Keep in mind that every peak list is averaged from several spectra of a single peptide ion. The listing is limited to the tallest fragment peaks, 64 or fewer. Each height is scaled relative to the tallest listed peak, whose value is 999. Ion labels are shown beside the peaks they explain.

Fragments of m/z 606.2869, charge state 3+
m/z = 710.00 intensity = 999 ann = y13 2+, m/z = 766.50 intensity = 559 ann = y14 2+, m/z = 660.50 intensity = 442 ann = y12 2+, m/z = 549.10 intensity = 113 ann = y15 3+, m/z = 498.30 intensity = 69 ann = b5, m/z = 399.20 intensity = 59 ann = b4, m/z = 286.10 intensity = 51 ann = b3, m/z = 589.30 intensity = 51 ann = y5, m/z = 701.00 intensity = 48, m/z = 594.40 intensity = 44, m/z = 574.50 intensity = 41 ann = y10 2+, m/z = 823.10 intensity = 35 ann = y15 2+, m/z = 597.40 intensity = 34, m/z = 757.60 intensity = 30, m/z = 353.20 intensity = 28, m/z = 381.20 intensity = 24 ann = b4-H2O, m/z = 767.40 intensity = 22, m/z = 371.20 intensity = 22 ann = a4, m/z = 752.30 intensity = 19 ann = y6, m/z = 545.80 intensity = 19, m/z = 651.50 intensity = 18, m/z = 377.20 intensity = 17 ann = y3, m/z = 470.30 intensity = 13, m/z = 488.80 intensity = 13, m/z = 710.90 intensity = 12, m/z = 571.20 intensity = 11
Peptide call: GDIIVDGGNSHYPDTTR
How sure: 99%
Modifications: none; Formula: C76H117N23O29; Backbone bonds with an ion: 8 of 16; Protein's organism: Schizosaccharomyces pombe

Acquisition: Sample: Schizosaccharomyces pombe. Ions fragmented via CID. MS2 resolution: low (0.5 m/z tolerance).